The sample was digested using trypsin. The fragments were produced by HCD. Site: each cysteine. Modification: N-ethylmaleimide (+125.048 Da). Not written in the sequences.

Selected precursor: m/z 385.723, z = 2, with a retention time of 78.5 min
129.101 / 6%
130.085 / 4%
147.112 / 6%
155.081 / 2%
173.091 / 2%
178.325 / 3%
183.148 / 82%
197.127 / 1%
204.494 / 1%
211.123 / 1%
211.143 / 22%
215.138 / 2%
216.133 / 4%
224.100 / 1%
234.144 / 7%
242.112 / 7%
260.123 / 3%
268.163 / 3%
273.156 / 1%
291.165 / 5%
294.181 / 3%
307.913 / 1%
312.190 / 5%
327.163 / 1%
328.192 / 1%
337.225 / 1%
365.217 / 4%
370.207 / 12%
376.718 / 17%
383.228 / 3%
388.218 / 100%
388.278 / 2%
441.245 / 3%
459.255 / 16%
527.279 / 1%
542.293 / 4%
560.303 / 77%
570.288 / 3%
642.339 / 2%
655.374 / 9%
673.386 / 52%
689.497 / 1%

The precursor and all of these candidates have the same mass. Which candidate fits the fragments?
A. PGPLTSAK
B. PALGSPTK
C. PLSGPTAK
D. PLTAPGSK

D
Matched b and y ions by option: 4 for A, 2 for B, 4 for C and 10 for D.

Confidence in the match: confident
Assignments: 388.218 = y4, 183.148 = a2, 560.303 = y6, 673.386 = y7, 211.143 = b2, 376.718 = parent-H2O²⁺, 459.255 = y5, 370.207 = y4-H2O, 655.374 = y7-H2O, 242.112 = int(PGS), 234.144 = y2, 129.101 = y1-H2O, 147.112 = y1, 291.165 = y3, 312.190 = b3, 365.217 = b4-H2O, 542.293 = y6-H2O, 130.085 = y1-NH3, 216.133 = y2-H2O, 294.181 = b3-H2O, 441.245 = y5-H2O, 383.228 = b4, 155.081 = int(PG), 215.138 = int(LT), 173.091 = int(TA), 273.156 = y3-H2O, 327.163 = int(TAPG), 328.192 = y7-H2O²⁺, 224.100 = int(PGS-H2O), 197.127 = int(LT-H2O)